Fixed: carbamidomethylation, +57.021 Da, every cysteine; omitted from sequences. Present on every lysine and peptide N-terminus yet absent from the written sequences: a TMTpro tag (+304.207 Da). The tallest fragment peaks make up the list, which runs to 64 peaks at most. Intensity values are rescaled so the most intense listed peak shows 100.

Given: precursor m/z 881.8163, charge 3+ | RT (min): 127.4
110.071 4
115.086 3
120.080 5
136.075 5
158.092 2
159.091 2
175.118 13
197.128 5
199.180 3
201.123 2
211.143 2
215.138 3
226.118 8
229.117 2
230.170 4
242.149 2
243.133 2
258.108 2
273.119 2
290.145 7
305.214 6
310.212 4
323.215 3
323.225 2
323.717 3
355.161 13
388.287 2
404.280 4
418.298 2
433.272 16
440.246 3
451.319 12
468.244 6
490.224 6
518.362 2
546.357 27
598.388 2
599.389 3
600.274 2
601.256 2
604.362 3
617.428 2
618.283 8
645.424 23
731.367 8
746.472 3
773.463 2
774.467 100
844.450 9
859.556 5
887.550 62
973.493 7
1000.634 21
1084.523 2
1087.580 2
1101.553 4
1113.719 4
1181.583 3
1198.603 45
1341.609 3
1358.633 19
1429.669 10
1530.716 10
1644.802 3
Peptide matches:
* QLVEIILTACPQELIQAEDR - 99%
PTMs: only the fixed ones | Chemical formula: C109[13C]7H196N28[15N]2O37S | Explained intensity: 86% | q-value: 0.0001 | Source protein: MKIAA0225 protein (Nup205, Q6ZQG1) | Precursor neutral mass: 2642.427 Da
Fragment ions: y1+ = 175.12, y2+ = 290.15, y4+ = 490.22, y5+ = 618.28, y6+ = 731.37, y7+ = 844.45, y8+ = 973.49, y9+ = 1101.55, y10+ = 1198.60, y11+ = 1358.63, y12+ = 1429.67, y13+ = 1530.72, b1+ = 433.27, b2+ = 546.36, b3+ = 645.42, b4+ = 774.47, b5+ = 887.55, b6+ = 1000.63, b7+ = 1113.72, y1-NH3+ = 158.09, y2-NH3+ = 273.12, y5-H2O+ = 600.27, y5-NH3+ = 601.26, y9-NH3+ = 1084.52, y10-NH3+ = 1181.58, y11-NH3+ = 1341.61, a2+ = 518.36, a3+ = 617.43, a4+ = 746.47, a5+ = 859.56, internal LT-H2O = 197.13, internal VE-CO = 201.12, internal LT = 215.14, internal PQ = 226.12, internal VE = 229.12, internal IQ = 242.15, internal EI = 243.13, internal QE = 258.11, internal PQE = 355.16, internal PQEL = 468.24, intact tag = 305.21

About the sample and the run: Organism: Mus musculus. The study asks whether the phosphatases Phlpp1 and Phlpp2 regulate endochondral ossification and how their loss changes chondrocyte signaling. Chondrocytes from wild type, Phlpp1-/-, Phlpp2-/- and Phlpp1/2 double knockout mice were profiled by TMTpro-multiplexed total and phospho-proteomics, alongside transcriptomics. Conditions of this sample: material: chondrocytes; extract: total protein (unenriched); fraction: 12. Protein digestion was performed with trypsin. Mass spectrometer: Orbitrap Fusion Lumos.